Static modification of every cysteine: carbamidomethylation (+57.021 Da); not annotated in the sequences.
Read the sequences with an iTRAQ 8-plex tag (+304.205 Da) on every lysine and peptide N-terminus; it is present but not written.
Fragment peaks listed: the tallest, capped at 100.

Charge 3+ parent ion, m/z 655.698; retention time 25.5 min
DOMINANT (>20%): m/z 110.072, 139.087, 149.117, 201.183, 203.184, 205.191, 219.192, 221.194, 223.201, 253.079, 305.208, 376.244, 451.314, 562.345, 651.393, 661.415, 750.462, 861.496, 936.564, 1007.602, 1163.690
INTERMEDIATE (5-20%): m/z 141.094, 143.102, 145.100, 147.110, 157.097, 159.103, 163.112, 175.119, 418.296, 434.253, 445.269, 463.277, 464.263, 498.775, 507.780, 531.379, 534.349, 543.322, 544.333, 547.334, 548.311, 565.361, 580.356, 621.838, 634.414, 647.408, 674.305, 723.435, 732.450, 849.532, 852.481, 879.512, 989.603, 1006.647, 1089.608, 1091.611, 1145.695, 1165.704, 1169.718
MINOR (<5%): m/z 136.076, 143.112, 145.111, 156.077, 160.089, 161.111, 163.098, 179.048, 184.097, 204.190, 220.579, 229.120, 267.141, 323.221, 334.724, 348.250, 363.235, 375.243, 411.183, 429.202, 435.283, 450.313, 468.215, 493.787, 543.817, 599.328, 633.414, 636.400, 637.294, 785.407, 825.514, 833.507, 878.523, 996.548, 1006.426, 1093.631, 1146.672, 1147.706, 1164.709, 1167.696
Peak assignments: 451.314 [y1]; 565.361 [y2]; 636.400 [y3]; 723.435 [y4]; 852.481 [y5]; 418.296 [b1]; 531.379 [b2]; 334.724 [b3^2]; 363.235 [b4^2]; 464.263 [b6^2]; 507.780 [b7^2]; 621.838 [b9^2]; 996.548 [b7-18]; 498.775 [b7-18^2]; 548.311 [b8-18^2]; 110.072 [imm. H]
Possible sequences: {"IIHGSDSVESANK": 0.99}
Mods: only the fixed ones; Monoisotopic mass: 1964.0788 Da; Bonds covered: 11 of 12; Observed mass: 1964.072 Da; Order not fixed by the main ion series: S5-D6

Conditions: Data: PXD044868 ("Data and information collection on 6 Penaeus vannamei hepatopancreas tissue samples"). The sample was sourced from Penaeus vannamei. Sample conditions: material: hepatopancreas; treatment: white spot syndrome virus infection; time: 12 h post infection. Proteolytic enzyme: trypsin. The instrument used was Q Exactive HF.